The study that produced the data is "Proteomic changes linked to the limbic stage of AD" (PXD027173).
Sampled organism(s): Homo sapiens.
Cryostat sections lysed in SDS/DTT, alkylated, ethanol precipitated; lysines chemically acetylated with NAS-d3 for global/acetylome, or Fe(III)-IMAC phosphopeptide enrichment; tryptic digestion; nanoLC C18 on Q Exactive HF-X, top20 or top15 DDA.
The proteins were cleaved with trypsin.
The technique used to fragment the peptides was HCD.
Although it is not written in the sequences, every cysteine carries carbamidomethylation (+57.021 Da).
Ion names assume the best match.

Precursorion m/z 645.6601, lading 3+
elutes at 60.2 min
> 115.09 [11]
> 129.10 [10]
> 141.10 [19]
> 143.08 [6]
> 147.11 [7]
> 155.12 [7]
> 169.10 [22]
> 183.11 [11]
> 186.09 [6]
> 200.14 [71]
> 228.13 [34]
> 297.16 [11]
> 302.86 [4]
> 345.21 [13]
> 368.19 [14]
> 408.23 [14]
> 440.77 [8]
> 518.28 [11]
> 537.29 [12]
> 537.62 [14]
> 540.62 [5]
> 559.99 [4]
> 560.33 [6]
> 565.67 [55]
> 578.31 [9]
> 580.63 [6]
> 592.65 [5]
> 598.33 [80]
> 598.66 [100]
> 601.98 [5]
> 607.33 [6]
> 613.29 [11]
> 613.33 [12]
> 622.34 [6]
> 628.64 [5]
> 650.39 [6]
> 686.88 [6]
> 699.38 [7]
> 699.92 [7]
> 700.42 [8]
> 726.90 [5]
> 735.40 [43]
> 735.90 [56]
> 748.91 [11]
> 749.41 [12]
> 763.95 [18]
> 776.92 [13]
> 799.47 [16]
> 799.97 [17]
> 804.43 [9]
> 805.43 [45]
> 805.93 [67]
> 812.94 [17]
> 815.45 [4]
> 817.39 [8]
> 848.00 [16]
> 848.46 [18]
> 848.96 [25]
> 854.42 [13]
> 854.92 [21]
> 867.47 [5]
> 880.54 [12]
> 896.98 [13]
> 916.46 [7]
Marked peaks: y1 = 147.11, y3 = 345.21, y13(2+) = 686.88, y14(2+) = 735.40, y16(2+) = 854.42, b2 = 228.13, y1-H2O = 129.10, y15-H3PO4(2+) = 776.92, y16-H3PO4(2+) = 805.43, b4-H3PO4 = 368.19, a2 = 200.14, y14(2+) 13C = 735.90, y16-H3PO4(2+) 13C = 805.93, y16(2+) 13C = 854.92
Proposed peptide: NLGT(ph)PTSSTPRPSITPTK [90%]
Modified residues: phosphorylation on T4
Formula: C79H136N23O31P
Theoretical neutral mass: 1933.9510 Da
Matched intensity: 37%
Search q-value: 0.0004
Protein: Phospholipid transfer protein C2CD2L (C2CD2L, O14523)
Position in protein: 414-431
Taxon: Homo sapiens
Stretches of unproven order: N1-L2, G3-T4, T6-T15, P16-T17